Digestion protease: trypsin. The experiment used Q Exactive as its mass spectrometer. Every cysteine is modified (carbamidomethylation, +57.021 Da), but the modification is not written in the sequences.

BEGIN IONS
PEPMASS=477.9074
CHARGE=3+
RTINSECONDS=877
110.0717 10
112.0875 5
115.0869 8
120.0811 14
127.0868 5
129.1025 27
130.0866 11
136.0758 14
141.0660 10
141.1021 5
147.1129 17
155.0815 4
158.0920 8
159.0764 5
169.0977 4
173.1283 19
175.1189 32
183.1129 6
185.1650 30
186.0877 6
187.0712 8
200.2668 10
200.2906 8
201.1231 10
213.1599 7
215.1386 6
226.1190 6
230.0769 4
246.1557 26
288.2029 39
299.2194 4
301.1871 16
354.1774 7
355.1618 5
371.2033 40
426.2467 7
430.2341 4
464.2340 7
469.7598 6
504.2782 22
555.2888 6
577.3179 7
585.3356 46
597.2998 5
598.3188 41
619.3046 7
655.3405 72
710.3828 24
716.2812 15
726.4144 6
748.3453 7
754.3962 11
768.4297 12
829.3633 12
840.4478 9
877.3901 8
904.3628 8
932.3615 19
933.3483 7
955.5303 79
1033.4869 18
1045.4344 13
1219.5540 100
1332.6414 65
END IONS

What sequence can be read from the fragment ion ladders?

In neutral form, the 3+ precursor at m/z 477.9074 has a mass of 1430.700 Da.

y ions, from the C-terminus, starting at water plus a proton (19.018):
y1 175.1189: +156.1011 = R
y2 288.2029: +113.0840 = L/I
y4 504.2782: +216.0753 = a gap that may be D + T, or E + S (this step gives no order)
y5 619.3046: +115.0264 = D
y6 748.3453: +129.0407 = E
y7 877.3901: +129.0448 = E
y8 1033.4869: +156.0968 = R
y ion 1219.5540: +186.0671 = a gap that may be W, or A + D, or E + G (this step gives no order)
y ion 1332.6414: +113.0874 = L/I
From the last y ion to the intact peptide (MH+): 99.07 = V

What the steps support is VL[186.0671 Da]REED[216.0753 Da]LR; they leave the rest open. L stands for leucine or isoleucine, which have the same mass.

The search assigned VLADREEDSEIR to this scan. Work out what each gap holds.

The gap of 186.0671 is AD, calculated 186.064.
The gap of 216.0753 is SE, calculated 216.075.
Peptide mass: 1430.700 Da (calculated).

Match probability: 99%
Fragment ions: y1 175.1189; y2 288.2029; y4 504.2782; y5 619.3046; y6 748.3453; y7 877.3901; y8 1033.4869; y10 1219.5540; y11 1332.6414; b2 213.1599; y1-NH3 158.0920; a2 185.1650; imm(R-NH3) 112.0875
Apparently also in the isolation window: ADIGPAEGPK/2 at m/z 477.75, with y1 147.1129; b2 187.0712; y3 301.1871; y6 598.3188; y7 655.3405; y8 768.4297